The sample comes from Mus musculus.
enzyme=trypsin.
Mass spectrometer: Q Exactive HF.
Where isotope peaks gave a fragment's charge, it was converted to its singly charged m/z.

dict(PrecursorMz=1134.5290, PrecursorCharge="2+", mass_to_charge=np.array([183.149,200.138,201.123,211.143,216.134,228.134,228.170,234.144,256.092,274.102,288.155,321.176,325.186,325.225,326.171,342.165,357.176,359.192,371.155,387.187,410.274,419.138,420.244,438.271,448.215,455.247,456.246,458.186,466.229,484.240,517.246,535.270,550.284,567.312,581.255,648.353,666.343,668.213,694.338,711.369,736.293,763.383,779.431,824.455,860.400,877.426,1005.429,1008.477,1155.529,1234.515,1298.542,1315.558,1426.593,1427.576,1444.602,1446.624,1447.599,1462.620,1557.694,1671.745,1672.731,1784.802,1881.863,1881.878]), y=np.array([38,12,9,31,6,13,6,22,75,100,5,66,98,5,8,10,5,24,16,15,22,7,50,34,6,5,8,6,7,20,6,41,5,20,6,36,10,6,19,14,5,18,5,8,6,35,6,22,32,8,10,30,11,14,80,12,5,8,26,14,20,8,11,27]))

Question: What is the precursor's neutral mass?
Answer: Multiplying (m/z − 1.00728) by 2 gives a neutral mass of 2267.043 Da.

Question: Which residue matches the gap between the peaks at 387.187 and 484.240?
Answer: The interval measures 97.053 and matches proline (P), residue mass 97.053.

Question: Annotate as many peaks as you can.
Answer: 234.144 [y2] | 321.176 [y3] | 420.244 [y4] | 535.270 [y5] | 648.353 [y6] | 763.383 [y7] | 877.426 [y8] | 1008.477 [y9] | 1155.529 [y10] | 1315.558 [y11] | 1444.602 [y12] | 1557.694 [y13] | 1671.745 [y14] | 1784.802 [y15] | 1881.878 [y16] | 274.102 [b3] | 387.187 [b4] | 484.240 [b5] | 711.369 [b7] | 824.455 [b8] | 216.134 [y2-H2O] | 860.400 [y8-NH3] | 1298.542 [y11-NH3] | 1426.593 [y12-H2O] | 1427.576 [y12-NH3] | 256.092 [b3-H2O] | 466.229 [b5-H2O] | 694.338 [b7-NH3] | 359.192 [a4] | 456.246 [a5] | 183.149 [internal-LP-CO] | 200.138 [internal-LN-CO] | 211.143 [internal-LP] | 228.134 [internal-LN] | 325.186 [internal-PLN] | 326.171 [internal-DLP] | 357.176 [internal-NIE] | 438.271 [internal-LPLN] | 458.186 [internal-NDLD] | 567.312 [internal-PLNIE]

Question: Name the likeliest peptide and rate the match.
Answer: ASDLPLNIEC[+57.0215]FMNDLDVSSK
Posterior probability: 99%

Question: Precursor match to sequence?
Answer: The m/z calculates to 1134.5298, so the error is -0.7 ppm.